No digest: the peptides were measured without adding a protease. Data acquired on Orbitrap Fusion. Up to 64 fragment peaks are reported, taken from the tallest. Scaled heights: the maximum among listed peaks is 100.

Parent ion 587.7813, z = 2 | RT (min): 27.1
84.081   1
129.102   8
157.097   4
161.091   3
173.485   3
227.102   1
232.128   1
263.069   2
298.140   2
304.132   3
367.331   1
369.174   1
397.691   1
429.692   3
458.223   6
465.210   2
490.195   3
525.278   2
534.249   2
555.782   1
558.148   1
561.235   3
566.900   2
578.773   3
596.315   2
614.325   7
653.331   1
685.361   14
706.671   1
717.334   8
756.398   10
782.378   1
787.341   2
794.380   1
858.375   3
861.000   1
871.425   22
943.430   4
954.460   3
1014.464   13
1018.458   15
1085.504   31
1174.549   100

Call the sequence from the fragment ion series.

The precursor's neutral mass is 1173.548 Da, given m/z 587.7813 and charge 2+.

We read the y series from the C-terminus, starting from water plus a proton (19.018):
y2 161.091: +142.073 = maybe A + A
y3 232.128: +71.037 = A
y5 458.223: +226.095 = maybe E + P; order not shown
y6 614.325: +156.102 = R
y7 685.361: +71.036 = A
y8 756.398: +71.037 = A
y9 871.425: +115.027 = D
y10 1018.458: +147.033 = M(+15.99)
From the last y ion up to MH+: 156.10 = maybe R, or G + V; order not shown

Take a proton (1.007) as the start and read the b series from the N-terminus:
b 157.097: +156.090 = maybe R, or G + V; order not shown
b 304.132: +147.035 = M(+15.99)
b 490.195: +186.063 = maybe W, or A + D, or E + G; order not shown
b 561.235: +71.040 = A
b 717.334: +156.099 = R
b 943.430: +226.096 = maybe E + P; order not shown
b 1014.464: +71.034 = A
b 1085.504: +71.040 = A
Delta (MH+ - H2O - last b): 71.04 = A

Result: [156.090]M[Oxidation]DAAR[226.096]AAA, incomplete where a mass is shown.

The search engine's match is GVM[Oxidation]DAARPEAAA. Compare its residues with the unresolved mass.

156.090: GV, 156.090 by calculation
226.096: PE, 226.095 by calculation
Total: 1173.545 Da calculated, 1173.548 Da from the precursor.

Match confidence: 0.99
Annotation: [(129.102, "a2"), (157.097, "b2"), (161.091, "y2"), (227.102, "int(PE)"), (232.128, "y3"), (263.069, "int(M[Oxidation]D)"), (298.140, "int(PEA)"), (304.132, "b3"), (369.174, "int(PEAA)"), (458.223, "y5"), (490.195, "b5"), (534.249, "b11-H2O++"), (555.782, "parent-CH4SO++"), (561.235, "b6"), (578.773, "parent-H2O++"), (596.315, "y6-H2O"), (614.325, "y6"), (653.331, "b7-CH4SO"), (685.361, "y7"), (717.334, "b7"), (756.398, "y8"), (871.425, "y9"), (943.430, "b9"), (954.460, "y10-CH4SO"), (1014.464, "b10"), (1018.458, "y10"), (1085.504, "b11"), (1174.549, "parent")]